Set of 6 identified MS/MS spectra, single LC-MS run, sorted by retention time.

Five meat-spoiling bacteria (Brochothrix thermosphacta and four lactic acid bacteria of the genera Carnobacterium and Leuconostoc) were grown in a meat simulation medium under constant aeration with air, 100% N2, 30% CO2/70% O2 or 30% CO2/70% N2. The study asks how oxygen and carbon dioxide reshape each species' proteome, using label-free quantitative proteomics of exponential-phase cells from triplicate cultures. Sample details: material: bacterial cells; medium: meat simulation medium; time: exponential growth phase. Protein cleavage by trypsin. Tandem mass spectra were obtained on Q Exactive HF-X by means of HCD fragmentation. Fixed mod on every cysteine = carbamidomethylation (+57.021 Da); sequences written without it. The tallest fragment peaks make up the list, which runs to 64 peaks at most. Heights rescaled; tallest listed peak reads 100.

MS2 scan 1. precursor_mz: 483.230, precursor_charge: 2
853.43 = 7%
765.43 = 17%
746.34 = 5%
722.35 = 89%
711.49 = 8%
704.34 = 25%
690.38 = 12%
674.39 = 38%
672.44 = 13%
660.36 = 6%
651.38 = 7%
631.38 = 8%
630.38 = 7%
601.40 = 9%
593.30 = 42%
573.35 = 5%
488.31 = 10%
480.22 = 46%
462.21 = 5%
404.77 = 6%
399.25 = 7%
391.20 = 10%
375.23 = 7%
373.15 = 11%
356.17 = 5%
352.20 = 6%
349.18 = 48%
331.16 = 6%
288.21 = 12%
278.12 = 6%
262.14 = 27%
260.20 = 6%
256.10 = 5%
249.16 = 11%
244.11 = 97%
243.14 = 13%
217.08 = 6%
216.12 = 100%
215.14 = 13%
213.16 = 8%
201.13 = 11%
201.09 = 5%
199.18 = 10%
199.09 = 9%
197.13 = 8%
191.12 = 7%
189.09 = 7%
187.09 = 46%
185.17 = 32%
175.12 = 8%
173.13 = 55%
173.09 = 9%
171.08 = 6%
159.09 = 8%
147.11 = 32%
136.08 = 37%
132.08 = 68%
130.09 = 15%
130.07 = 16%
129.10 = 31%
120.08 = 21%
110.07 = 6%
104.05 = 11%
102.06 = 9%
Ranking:
- GWEIMSDK (prob. 99%)
Fragment annotation:
853.43 = 7% [n/a]
765.43 = 17% [n/a]
746.34 = 5% [n/a]
722.35 = 89% [y6]
711.49 = 8% [n/a]
704.34 = 25% [y6-H2O]
690.38 = 12% [n/a]
674.39 = 38% [n/a]
672.44 = 13% [n/a]
660.36 = 6% [n/a]
651.38 = 7% [n/a]
631.38 = 8% [n/a]
630.38 = 7% [n/a]
601.40 = 9% [n/a]
593.30 = 42% [y5]
573.35 = 5% [n/a]
488.31 = 10% [n/a]
480.22 = 46% [y4]
462.21 = 5% [y4-H2O]
404.77 = 6% [n/a]
399.25 = 7% [n/a]
391.20 = 10% [n/a]
375.23 = 7% [n/a]
373.15 = 11% [b3]
356.17 = 5% [n/a]
352.20 = 6% [n/a]
349.18 = 48% [y3]
331.16 = 6% [y3-H2O]
288.21 = 12% [n/a]
278.12 = 6% [n/a]
262.14 = 27% [y2]
260.20 = 6% [n/a]
256.10 = 5% [n/a]
249.16 = 11% [n/a]
244.11 = 97% [b2]
243.14 = 13% [int(EI)]
217.08 = 6% [n/a]
216.12 = 100% [a2]
215.14 = 13% [int(EI-CO)]
213.16 = 8% [n/a]
201.13 = 11% [n/a]
201.09 = 5% [n/a]
199.18 = 10% [n/a]
199.09 = 9% [n/a]
197.13 = 8% [n/a]
191.12 = 7% [n/a]
189.09 = 7% [n/a]
187.09 = 46% [n/a]
185.17 = 32% [n/a]
175.12 = 8% [n/a]
173.13 = 55% [n/a]
173.09 = 9% [n/a]
171.08 = 6% [n/a]
159.09 = 8% [W immonium]
147.11 = 32% [y1]
136.08 = 37% [n/a]
132.08 = 68% [n/a]
130.09 = 15% [y1-NH3]
130.07 = 16% [n/a]
129.10 = 31% [y1-H2O]
120.08 = 21% [n/a]
110.07 = 6% [n/a]
104.05 = 11% [M immonium]
102.06 = 9% [E immonium]
Likely interfering peptide: SLNYLIDK [z=2] - b2 (201.13), y3 (375.23), y4 (488.31), y5 (651.38), y6 (765.43)

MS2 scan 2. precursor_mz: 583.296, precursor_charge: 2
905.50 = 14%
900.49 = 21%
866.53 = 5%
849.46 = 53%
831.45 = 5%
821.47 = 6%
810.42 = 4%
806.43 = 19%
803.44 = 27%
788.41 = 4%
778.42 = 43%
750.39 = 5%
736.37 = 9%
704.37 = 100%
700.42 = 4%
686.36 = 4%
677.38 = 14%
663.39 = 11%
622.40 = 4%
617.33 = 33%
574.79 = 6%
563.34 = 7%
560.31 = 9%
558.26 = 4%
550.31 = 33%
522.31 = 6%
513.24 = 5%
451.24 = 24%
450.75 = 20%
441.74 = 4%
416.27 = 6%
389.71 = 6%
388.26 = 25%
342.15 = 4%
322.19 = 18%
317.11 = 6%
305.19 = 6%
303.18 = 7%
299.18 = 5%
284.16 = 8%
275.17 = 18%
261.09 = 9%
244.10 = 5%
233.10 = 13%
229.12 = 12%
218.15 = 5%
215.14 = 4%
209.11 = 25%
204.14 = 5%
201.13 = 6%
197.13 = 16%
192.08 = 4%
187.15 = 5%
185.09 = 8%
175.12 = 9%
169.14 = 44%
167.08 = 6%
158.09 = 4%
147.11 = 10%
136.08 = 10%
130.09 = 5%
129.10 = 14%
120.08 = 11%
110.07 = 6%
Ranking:
- EMVENFIQR (prob. 90%)
Fragment annotation:
905.50 = 14% [y7]
900.49 = 21% [n/a]
866.53 = 5% [n/a]
849.46 = 53% [n/a]
831.45 = 5% [n/a]
821.47 = 6% [n/a]
810.42 = 4% [n/a]
806.43 = 19% [y6]
803.44 = 27% [n/a]
788.41 = 4% [y6-H2O]
778.42 = 43% [n/a]
750.39 = 5% [n/a]
736.37 = 9% [n/a]
704.37 = 100% [n/a]
700.42 = 4% [n/a]
686.36 = 4% [n/a]
677.38 = 14% [y5]
663.39 = 11% [n/a]
622.40 = 4% [n/a]
617.33 = 33% [n/a]
574.79 = 6% [n/a]
563.34 = 7% [y4]
560.31 = 9% [n/a]
558.26 = 4% [n/a]
550.31 = 33% [n/a]
522.31 = 6% [n/a]
513.24 = 5% [n/a]
451.24 = 24% [n/a]
450.75 = 20% [n/a]
441.74 = 4% [n/a]
416.27 = 6% [y3]
389.71 = 6% [n/a]
388.26 = 25% [n/a]
342.15 = 4% [b3-H2O]
322.19 = 18% [n/a]
317.11 = 6% [n/a]
305.19 = 6% [n/a]
303.18 = 7% [y2]
299.18 = 5% [n/a]
284.16 = 8% [n/a]
275.17 = 18% [n/a]
261.09 = 9% [b2]
244.10 = 5% [n/a]
233.10 = 13% [a2]
229.12 = 12% [n/a]
218.15 = 5% [n/a]
215.14 = 4% [n/a]
209.11 = 25% [n/a]
204.14 = 5% [n/a]
201.13 = 6% [n/a]
197.13 = 16% [n/a]
192.08 = 4% [n/a]
187.15 = 5% [n/a]
185.09 = 8% [n/a]
175.12 = 9% [y1]
169.14 = 44% [n/a]
167.08 = 6% [n/a]
158.09 = 4% [y1-NH3]
147.11 = 10% [n/a]
136.08 = 10% [n/a]
130.09 = 5% [n/a]
129.10 = 14% [n/a]
120.08 = 11% [F immonium]
110.07 = 6% [n/a]

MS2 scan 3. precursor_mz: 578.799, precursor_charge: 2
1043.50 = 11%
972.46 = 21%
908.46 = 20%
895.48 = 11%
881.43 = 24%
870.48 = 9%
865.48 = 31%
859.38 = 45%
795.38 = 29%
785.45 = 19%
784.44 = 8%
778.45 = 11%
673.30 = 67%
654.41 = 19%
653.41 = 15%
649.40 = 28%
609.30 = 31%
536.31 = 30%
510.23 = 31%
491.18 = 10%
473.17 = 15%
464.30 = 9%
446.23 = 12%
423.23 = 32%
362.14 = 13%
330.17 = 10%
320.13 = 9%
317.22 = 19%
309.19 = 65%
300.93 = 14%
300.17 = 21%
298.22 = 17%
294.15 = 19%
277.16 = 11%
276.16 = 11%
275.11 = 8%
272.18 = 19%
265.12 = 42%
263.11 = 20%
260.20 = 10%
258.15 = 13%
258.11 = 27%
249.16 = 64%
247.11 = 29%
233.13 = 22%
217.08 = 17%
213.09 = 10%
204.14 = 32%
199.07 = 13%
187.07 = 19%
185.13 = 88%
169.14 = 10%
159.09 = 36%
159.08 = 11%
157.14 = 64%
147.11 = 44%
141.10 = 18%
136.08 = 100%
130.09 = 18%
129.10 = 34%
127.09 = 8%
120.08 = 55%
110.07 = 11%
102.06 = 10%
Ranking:
- LALWYSEM(ox)K (prob. 99%)
Fragment annotation:
1043.50 = 11% [y8]
972.46 = 21% [y7]
908.46 = 20% [y7-CH4SO]
895.48 = 11% [n/a]
881.43 = 24% [n/a]
870.48 = 9% [n/a]
865.48 = 31% [n/a]
859.38 = 45% [y6]
795.38 = 29% [y6-CH4SO]
785.45 = 19% [n/a]
784.44 = 8% [n/a]
778.45 = 11% [n/a]
673.30 = 67% [y5]
654.41 = 19% [n/a]
653.41 = 15% [n/a]
649.40 = 28% [n/a]
609.30 = 31% [y5-CH4SO]
536.31 = 30% [n/a]
510.23 = 31% [y4]
491.18 = 10% [n/a]
473.17 = 15% [n/a]
464.30 = 9% [n/a]
446.23 = 12% [y4-CH4SO]
423.23 = 32% [n/a]
362.14 = 13% [n/a]
330.17 = 10% [n/a]
320.13 = 9% [n/a]
317.22 = 19% [n/a]
309.19 = 65% [n/a]
300.93 = 14% [n/a]
300.17 = 21% [n/a]
298.22 = 17% [b3]
294.15 = 19% [y2]
277.16 = 11% [n/a]
276.16 = 11% [n/a]
275.11 = 8% [n/a]
272.18 = 19% [n/a]
265.12 = 42% [n/a]
263.11 = 20% [n/a]
260.20 = 10% [n/a]
258.15 = 13% [n/a]
258.11 = 27% [n/a]
249.16 = 64% [n/a]
247.11 = 29% [n/a]
233.13 = 22% [n/a]
217.08 = 17% [n/a]
213.09 = 10% [n/a]
204.14 = 32% [n/a]
199.07 = 13% [n/a]
187.07 = 19% [n/a]
185.13 = 88% [b2]
169.14 = 10% [n/a]
159.09 = 36% [W immonium]
159.08 = 11% [n/a]
157.14 = 64% [a2]
147.11 = 44% [y1]
141.10 = 18% [n/a]
136.08 = 100% [Y immonium]
130.09 = 18% [y1-NH3]
129.10 = 34% [y1-H2O]
127.09 = 8% [n/a]
120.08 = 55% [n/a]
110.07 = 11% [n/a]
102.06 = 10% [E immonium]
Likely interfering peptide: EYSEILFEK [z=2] - y2 (276.16), y3 (423.23), y4 (536.31), y5 (649.40), y7 (865.48)

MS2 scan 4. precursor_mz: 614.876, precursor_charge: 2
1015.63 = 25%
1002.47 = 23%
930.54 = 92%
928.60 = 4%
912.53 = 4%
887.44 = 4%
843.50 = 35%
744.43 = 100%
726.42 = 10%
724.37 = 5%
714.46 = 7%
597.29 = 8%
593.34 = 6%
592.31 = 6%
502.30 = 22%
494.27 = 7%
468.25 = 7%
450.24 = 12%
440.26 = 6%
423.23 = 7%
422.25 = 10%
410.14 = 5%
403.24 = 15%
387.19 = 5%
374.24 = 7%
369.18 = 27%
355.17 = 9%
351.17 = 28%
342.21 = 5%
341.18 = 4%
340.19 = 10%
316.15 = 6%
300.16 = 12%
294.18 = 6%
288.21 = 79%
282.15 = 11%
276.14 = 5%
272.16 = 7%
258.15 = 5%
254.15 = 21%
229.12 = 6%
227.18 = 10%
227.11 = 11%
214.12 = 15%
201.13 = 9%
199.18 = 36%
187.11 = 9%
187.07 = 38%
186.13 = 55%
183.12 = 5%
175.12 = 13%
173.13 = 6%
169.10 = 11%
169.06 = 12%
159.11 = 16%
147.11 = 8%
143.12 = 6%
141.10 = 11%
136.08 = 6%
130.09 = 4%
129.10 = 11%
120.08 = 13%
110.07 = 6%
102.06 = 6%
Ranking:
- NVSTINLLNIK (prob. 90%)
Fragment annotation:
1015.63 = 25% [y9]
1002.47 = 23% [n/a]
930.54 = 92% [n/a]
928.60 = 4% [y8]
912.53 = 4% [n/a]
887.44 = 4% [n/a]
843.50 = 35% [n/a]
744.43 = 100% [n/a]
726.42 = 10% [n/a]
724.37 = 5% [n/a]
714.46 = 7% [y6]
597.29 = 8% [n/a]
593.34 = 6% [n/a]
592.31 = 6% [n/a]
502.30 = 22% [n/a]
494.27 = 7% [n/a]
468.25 = 7% [n/a]
450.24 = 12% [n/a]
440.26 = 6% [n/a]
423.23 = 7% [n/a]
422.25 = 10% [n/a]
410.14 = 5% [n/a]
403.24 = 15% [n/a]
387.19 = 5% [n/a]
374.24 = 7% [y3]
369.18 = 27% [n/a]
355.17 = 9% [n/a]
351.17 = 28% [n/a]
342.21 = 5% [n/a]
341.18 = 4% [n/a]
340.19 = 10% [n/a]
316.15 = 6% [n/a]
300.16 = 12% [n/a]
294.18 = 6% [n/a]
288.21 = 79% [n/a]
282.15 = 11% [n/a]
276.14 = 5% [n/a]
272.16 = 7% [n/a]
258.15 = 5% [n/a]
254.15 = 21% [n/a]
229.12 = 6% [n/a]
227.18 = 10% [n/a]
227.11 = 11% [n/a]
214.12 = 15% [b2]
201.13 = 9% [n/a]
199.18 = 36% [n/a]
187.11 = 9% [n/a]
187.07 = 38% [n/a]
186.13 = 55% [a2]
183.12 = 5% [n/a]
175.12 = 13% [n/a]
173.13 = 6% [n/a]
169.10 = 11% [n/a]
169.06 = 12% [n/a]
159.11 = 16% [n/a]
147.11 = 8% [y1]
143.12 = 6% [n/a]
141.10 = 11% [n/a]
136.08 = 6% [n/a]
130.09 = 4% [y1-NH3]
129.10 = 11% [y1-H2O]
120.08 = 13% [n/a]
110.07 = 6% [n/a]
102.06 = 6% [n/a]
Likely interfering peptide: EGISVEIVDLR [z=2] - y1 (175.12), b2 (187.07), y2 (288.21), b3 (300.16), b4 (387.19), y3 (403.24), y4 (502.30), y6 (744.43), y7 (843.50), y8 (930.54)

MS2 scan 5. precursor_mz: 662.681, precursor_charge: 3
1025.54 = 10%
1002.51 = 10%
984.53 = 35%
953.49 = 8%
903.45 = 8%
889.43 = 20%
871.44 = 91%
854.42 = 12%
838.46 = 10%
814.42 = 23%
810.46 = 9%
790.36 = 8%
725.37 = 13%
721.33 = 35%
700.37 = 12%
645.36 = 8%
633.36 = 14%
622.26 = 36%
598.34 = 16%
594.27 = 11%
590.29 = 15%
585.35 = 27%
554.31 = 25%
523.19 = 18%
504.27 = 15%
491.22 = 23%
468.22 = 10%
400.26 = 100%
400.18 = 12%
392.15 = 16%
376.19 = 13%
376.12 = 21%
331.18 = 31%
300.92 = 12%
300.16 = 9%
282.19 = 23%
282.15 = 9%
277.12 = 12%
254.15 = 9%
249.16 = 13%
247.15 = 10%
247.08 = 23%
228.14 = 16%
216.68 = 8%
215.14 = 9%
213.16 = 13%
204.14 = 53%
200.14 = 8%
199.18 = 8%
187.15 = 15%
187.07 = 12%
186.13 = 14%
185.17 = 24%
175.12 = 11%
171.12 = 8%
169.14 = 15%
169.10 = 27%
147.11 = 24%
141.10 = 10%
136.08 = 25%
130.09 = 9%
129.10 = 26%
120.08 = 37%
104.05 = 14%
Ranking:
- MDEFVVPAIIGNDGQPVGK (prob. 99%)
Fragment annotation:
1025.54 = 10% [n/a]
1002.51 = 10% [b9]
984.53 = 35% [y10]
953.49 = 8% [n/a]
903.45 = 8% [n/a]
889.43 = 20% [b8]
871.44 = 91% [y9]
854.42 = 12% [y9-NH3]
838.46 = 10% [n/a]
814.42 = 23% [y8]
810.46 = 9% [n/a]
790.36 = 8% [n/a]
725.37 = 13% [n/a]
721.33 = 35% [b6]
700.37 = 12% [y7]
645.36 = 8% [n/a]
633.36 = 14% [y13++]
622.26 = 36% [b5]
598.34 = 16% [n/a]
594.27 = 11% [a5]
590.29 = 15% [n/a]
585.35 = 27% [y6]
554.31 = 25% [n/a]
523.19 = 18% [b4]
504.27 = 15% [n/a]
491.22 = 23% [int(DEFV)]
468.22 = 10% [n/a]
400.26 = 100% [y4]
400.18 = 12% [n/a]
392.15 = 16% [int(DEF)]
376.19 = 13% [int(EFV)]
376.12 = 21% [b3]
331.18 = 31% [n/a]
300.92 = 12% [n/a]
300.16 = 9% [n/a]
282.19 = 23% [int(PAI)]
282.15 = 9% [n/a]
277.12 = 12% [int(EF)]
254.15 = 9% [int(PVG)]
249.16 = 13% [n/a]
247.15 = 10% [int(FV)]
247.08 = 23% [b2]
228.14 = 16% [n/a]
216.68 = 8% [n/a]
215.14 = 9% [n/a]
213.16 = 13% [n/a]
204.14 = 53% [y2]
200.14 = 8% [n/a]
199.18 = 8% [n/a]
187.15 = 15% [n/a]
187.07 = 12% [n/a]
186.13 = 14% [y2-H2O]
185.17 = 24% [n/a]
175.12 = 11% [n/a]
171.12 = 8% [int(IG)]
169.14 = 15% [n/a]
169.10 = 27% [int(PA)]
147.11 = 24% [y1]
141.10 = 10% [int(PA-CO)]
136.08 = 25% [n/a]
130.09 = 9% [y1-NH3]
129.10 = 26% [y1-H2O]
120.08 = 37% [F immonium]
104.05 = 14% [M immonium]

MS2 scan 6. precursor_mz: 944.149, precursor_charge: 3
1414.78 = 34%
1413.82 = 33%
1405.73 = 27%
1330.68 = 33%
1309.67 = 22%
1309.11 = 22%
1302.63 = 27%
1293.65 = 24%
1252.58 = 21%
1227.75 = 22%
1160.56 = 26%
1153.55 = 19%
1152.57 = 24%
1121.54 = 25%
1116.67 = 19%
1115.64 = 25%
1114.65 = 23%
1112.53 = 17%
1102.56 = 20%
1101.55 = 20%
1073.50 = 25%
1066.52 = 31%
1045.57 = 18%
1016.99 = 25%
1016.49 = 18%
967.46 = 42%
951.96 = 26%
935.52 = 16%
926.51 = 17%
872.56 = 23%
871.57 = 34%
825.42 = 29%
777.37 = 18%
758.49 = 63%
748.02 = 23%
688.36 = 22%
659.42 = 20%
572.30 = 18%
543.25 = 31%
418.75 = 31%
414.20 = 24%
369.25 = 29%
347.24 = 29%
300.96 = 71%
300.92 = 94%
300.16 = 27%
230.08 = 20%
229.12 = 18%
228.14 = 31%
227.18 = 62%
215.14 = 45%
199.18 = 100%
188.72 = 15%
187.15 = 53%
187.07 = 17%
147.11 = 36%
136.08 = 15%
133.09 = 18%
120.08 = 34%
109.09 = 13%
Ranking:
- IINDATAVVDEMLDGLTYAHGDLVER (prob. 90%)
Fragment annotation:
1414.78 = 34% [n/a]
1413.82 = 33% [n/a]
1405.73 = 27% [n/a]
1330.68 = 33% [y12]
1309.67 = 22% [n/a]
1309.11 = 22% [n/a]
1302.63 = 27% [y24++]
1293.65 = 24% [n/a]
1252.58 = 21% [n/a]
1227.75 = 22% [n/a]
1160.56 = 26% [y10]
1153.55 = 19% [n/a]
1152.57 = 24% [y21++]
1121.54 = 25% [n/a]
1116.67 = 19% [n/a]
1115.64 = 25% [n/a]
1114.65 = 23% [n/a]
1112.53 = 17% [n/a]
1102.56 = 20% [n/a]
1101.55 = 20% [n/a]
1073.50 = 25% [n/a]
1066.52 = 31% [y19++]
1045.57 = 18% [n/a]
1016.99 = 25% [y18++]
1016.49 = 18% [n/a]
967.46 = 42% [y17++]
951.96 = 26% [n/a]
935.52 = 16% [n/a]
926.51 = 17% [n/a]
872.56 = 23% [n/a]
871.57 = 34% [n/a]
825.42 = 29% [y7]
777.37 = 18% [n/a]
758.49 = 63% [n/a]
748.02 = 23% [n/a]
688.36 = 22% [y6]
659.42 = 20% [n/a]
572.30 = 18% [n/a]
543.25 = 31% [n/a]
418.75 = 31% [n/a]
414.20 = 24% [int(INDA)]
369.25 = 29% [n/a]
347.24 = 29% [n/a]
300.96 = 71% [n/a]
300.92 = 94% [n/a]
300.16 = 27% [n/a]
230.08 = 20% [n/a]
229.12 = 18% [n/a]
228.14 = 31% [n/a]
227.18 = 62% [b2]
215.14 = 45% [n/a]
199.18 = 100% [a2]
188.72 = 15% [n/a]
187.15 = 53% [n/a]
187.07 = 17% [n/a]
147.11 = 36% [n/a]
136.08 = 15% [Y immonium]
133.09 = 18% [n/a]
120.08 = 34% [n/a]
109.09 = 13% [n/a]